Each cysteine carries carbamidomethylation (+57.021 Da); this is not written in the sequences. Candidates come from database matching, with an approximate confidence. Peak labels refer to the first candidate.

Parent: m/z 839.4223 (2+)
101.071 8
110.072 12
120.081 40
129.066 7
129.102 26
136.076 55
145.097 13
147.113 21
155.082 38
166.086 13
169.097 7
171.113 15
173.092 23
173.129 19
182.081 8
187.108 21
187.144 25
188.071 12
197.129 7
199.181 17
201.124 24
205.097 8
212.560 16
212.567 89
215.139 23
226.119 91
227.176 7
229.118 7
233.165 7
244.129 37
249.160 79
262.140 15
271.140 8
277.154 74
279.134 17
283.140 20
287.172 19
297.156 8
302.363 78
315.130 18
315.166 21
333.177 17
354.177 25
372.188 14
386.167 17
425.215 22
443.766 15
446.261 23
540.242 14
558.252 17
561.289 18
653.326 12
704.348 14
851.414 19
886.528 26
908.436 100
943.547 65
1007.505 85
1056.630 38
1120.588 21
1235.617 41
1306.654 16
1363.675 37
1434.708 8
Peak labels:
y1: 147.113
y2: 262.140
y3: 333.177
y4: 446.261
y5: 561.289
y6: 704.348
y7: 851.414
y8: 908.436
y9: 1007.505
y10: 1120.588
y11: 1235.617
y12: 1306.654
y13: 1363.675
y14: 1434.708
b2: 173.092
b3: 244.129
b4: 315.166
b5: 372.188
b7: 558.252
y1-H2O: 129.102
b2-H2O: 155.082
b3-H2O: 226.119
b4-H2O: 297.156
b5-H2O: 354.177
b6-H2O: 425.215
b7-H2O: 540.242
b8-H2O: 653.326
a2: 145.097
a4: 287.172
internal-AG-CO: 101.071
internal-AG: 129.066
internal-DI-CO: 201.124
internal-GF: 205.097
internal-DI: 229.118
internal-AAGA: 271.140
internal-AGAD: 315.130
F immonium: 120.081
Peptide: ATAAGADIVGFE(+14.02)DLADK 90%
Modified residues: methylation on E12; Molecular formula: C73H116N18O27; Precursor error: +2.6 ppm; Share of listed intensity explained: 54%; Bond coverage: 15 of 16; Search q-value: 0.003; Protein match: Large ribosomal subunit protein uL1 (rplA, Q5ZYQ3); Protein positions: 87-103; Species: Legionella pneumophila; Measured neutral mass: 1676.830 Da

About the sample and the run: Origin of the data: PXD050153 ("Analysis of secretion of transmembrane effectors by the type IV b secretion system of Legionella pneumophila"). Organism(s): Legionella pneumophila. The protease used was trypsin. The measurements used Q Exactive as the mass spectrometer and HCD for fragmentation.